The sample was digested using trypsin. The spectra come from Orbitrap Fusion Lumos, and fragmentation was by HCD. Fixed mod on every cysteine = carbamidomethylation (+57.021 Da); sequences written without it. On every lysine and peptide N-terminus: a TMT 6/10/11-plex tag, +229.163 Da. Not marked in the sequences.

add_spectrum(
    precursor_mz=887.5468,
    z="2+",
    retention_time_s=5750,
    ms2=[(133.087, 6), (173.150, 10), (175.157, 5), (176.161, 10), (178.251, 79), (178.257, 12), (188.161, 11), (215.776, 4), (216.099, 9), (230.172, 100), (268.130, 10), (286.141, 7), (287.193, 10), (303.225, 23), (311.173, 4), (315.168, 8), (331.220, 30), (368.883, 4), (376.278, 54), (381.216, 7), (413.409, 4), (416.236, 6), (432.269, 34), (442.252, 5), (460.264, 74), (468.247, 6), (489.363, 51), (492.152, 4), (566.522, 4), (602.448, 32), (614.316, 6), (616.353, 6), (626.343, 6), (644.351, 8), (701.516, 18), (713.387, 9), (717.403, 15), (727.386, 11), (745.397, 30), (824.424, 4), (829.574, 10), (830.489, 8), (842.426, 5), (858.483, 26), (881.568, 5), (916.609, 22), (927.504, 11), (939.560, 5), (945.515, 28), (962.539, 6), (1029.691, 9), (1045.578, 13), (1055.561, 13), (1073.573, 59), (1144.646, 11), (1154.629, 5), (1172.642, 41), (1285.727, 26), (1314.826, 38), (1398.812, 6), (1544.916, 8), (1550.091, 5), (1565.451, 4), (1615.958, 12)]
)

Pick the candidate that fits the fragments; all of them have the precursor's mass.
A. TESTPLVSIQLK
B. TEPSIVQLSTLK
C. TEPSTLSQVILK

The answer is C. Matching the b and y ions to the spectrum gives 11 for A, 8 for B and 18 for C.

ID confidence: near certain
Fragment matches: 230.17 cleaved tag; 460.26 b2; 1073.57 b8; 376.28 y1; 489.36 y2; 1172.64 b9; 1314.83 y10; 432.27 a2; 602.45 y3; 331.22 b1; 745.40 b5; 945.52 b7; 1285.73 b10; 858.48 b6; 303.23 a1; 916.61 y6; 701.52 y4; 717.40 a5; 1045.58 a8; 1055.56 b8-H2O; 1144.65 a9; 727.39 b5-H2O; 927.50 b7-H2O; 268.13 internal PST-H2O; 829.57 y5; 216.10 internal SQ; 1029.69 y7; 315.17 internal SQV; 830.49 a6; 644.35 b4; 286.14 internal PST; 1398.81 b11; 614.32 internal PSTLSQ; 626.34 b4-H2O; 616.35 a4; 1154.63 b9-H2O; 442.25 b2-H2O